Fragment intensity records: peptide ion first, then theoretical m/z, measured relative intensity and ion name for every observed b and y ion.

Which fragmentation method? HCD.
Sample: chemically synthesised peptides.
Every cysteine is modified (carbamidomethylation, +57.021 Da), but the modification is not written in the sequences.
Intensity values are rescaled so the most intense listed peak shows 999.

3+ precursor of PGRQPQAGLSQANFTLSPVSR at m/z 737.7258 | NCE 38
155.0815 110 b2
175.1190 490 y1
220.1242 30 b4(2+)
229.6397 60 y4(2+)
262.1510 170 y2
268.6506 30 b5(2+)
311.1826 360 b3
332.6799 320 b6(2+)
361.2194 30 y3
368.1985 190 b7(2+)
396.7092 470 b8(2+)
439.2412 769 b4
453.2512 180 b9(2+)
453.7558 90 y8(2+)
458.2722 709 y4
496.7672 200 b10(2+)
536.2939 70 b5
545.3042 809 y5
560.7965 170 b11(2+)
596.3151 100 b12(2+)
653.3365 70 b13(2+)
658.3882 779 y6
664.3525 390 b6
726.8707 40 b14(2+)
735.3896 280 b7
759.4359 999 y7
777.3946 20 b15(2+)
792.4111 689 b8
905.4952 280 b9
906.5043 589 y8
975.5132 130 b19(2+)
992.5272 180 b10
1020.5472 629 y9
1057.5587 30 y20(2+)
1091.5844 390 y10
1120.5858 110 b11
1191.6229 50 b12
1219.6429 90 y11
1305.6658 60 b13
1306.6750 140 y12

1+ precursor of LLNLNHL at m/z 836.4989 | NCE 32
227.1754 250 b2
269.1608 999 y2
341.2183 739 b3
383.2037 709 y3
454.3024 160 b4
496.2878 160 y4
568.3453 180 b5
610.3307 280 y5
705.4042 559 b6
723.4148 280 y6

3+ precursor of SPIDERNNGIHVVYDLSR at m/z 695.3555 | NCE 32
175.1190 132 y1
185.0921 113 b2
262.1510 19 y2
298.1761 38 b3
375.2350 415 y3
413.2031 57 b4
463.7200 19 b8(2+)
490.2620 94 y4
492.2307 207 b9(2+)
494.7642 471 y8(2+)
548.7727 38 b10(2+)
617.3022 923 b11(2+)
653.3253 509 y5
666.8364 302 b12(2+)
698.3468 19 b6
716.3706 132 b13(2+)
752.3937 999 y6
771.9104 38 y13(2+)
797.9023 19 b14(2+)
812.3897 19 b7
836.4317 132 y14(2+)
851.4622 716 y7
855.4157 132 b15(2+)
893.9452 170 y15(2+)
911.9578 19 b16(2+)
926.4326 38 b8
950.4872 132 y16(2+)
955.4738 38 b17(2+)
983.4541 207 b9
988.5211 283 y8
999.0136 19 y17(2+)
1096.5382 565 b10
1233.5970 19 b11

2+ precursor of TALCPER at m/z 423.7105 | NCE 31
173.0921 490 b2
175.1190 200 y1
281.1261 100 y4(2+)
286.1761 60 b3
337.6682 70 y5(2+)
401.2143 819 y3
561.2449 819 y4
674.3290 999 y5
745.3661 140 y6

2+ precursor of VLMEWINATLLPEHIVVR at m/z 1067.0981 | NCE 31
175.1190 160 y1
213.1598 220 b2
274.1874 50 y2
344.2002 100 b3
373.2558 80 y3
473.2428 210 b4
486.3398 50 y4
623.3987 120 y5
659.3221 210 b5
752.4413 30 y6
772.4062 100 b6
849.4941 999 y7
886.4492 30 b7
957.4863 70 b8
962.5782 390 y8
1058.5339 100 b9
1075.6622 290 y9
1176.7100 370 y10
1247.7471 250 y11
1361.7899 649 y12
1474.8740 320 y13
1660.9534 110 y14

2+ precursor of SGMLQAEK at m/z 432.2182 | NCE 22
145.0608 200 b2
147.1128 140 y1
276.1013 300 b3
276.1554 60 y2
294.6712 20 y5(2+)
347.1925 210 y3
360.1915 380 y6(2+)
388.7022 70 y7(2+)
389.1853 90 b4
475.2511 420 y4
517.2439 40 b5
588.3351 999 y5
717.3236 50 b7
719.3756 480 y6
776.3971 290 y7

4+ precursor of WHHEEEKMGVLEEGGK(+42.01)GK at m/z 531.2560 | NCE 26
147.1128 60 y1
204.1343 190 y2
244.6450 130 y5(2+)
309.1663 20 y6(2+)
324.1455 130 b2
373.6876 20 y7(2+)
374.2398 40 y3
421.8574 60 b10(3+)
430.2296 60 y8(2+)
431.2613 190 y4
459.5520 80 b11(3+)
461.2044 40 b3
488.2827 999 y5
502.5663 330 b12(3+)
545.5804 170 b13(3+)
564.5876 30 b14(3+)
617.3253 739 y6
632.2824 599 b10(2+)
645.9791 100 y17(3+)
688.8244 480 b11(2+)
746.3679 200 y7
753.3457 470 b12(2+)
817.8670 30 b13(2+)
848.3322 80 b6

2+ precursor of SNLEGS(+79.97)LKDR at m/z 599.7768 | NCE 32
175.1190 300 y1
202.0822 999 b2
290.1459 90 y2
315.1663 260 b3
418.2408 110 y3
442.6973 30 y7(2+)
444.2089 50 b4
499.2393 160 y8(2+)
531.3250 100 y4
755.3447 80 y6
884.3873 100 y7
997.4714 80 y8

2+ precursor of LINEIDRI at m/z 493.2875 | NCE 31
132.1019 60 y1
227.1754 290 b2
341.2183 50 b3
436.7455 30 y7(2+)
470.2609 30 b4
516.3140 90 y4
645.3566 150 y5
759.3995 999 y6
854.4730 30 b7
872.4836 340 y7

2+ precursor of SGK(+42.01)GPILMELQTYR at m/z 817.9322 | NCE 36
145.0608 50 b2
175.1190 240 y1
315.1663 649 b3
338.1823 110 y2
372.1878 130 b4
439.2299 160 y3
469.2405 40 b5
567.2885 200 y4
582.3246 60 b6
680.3726 380 y5
695.4086 10 b7
809.4152 390 y6
940.4557 969 y7
1053.5398 999 y8
1166.6238 190 y9
1263.6765 719 y10
1320.6980 969 y11

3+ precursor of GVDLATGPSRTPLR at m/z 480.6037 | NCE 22
157.0972 120 b2
272.1241 110 b3
385.2082 30 b4
413.7483 20 y7(2+)
442.2591 80 y8(2+)
456.2453 20 b5
492.7829 240 y9(2+)
528.3015 430 y10(2+)
584.8435 200 y11(2+)
633.3461 50 b13(2+)
642.3569 999 y12(2+)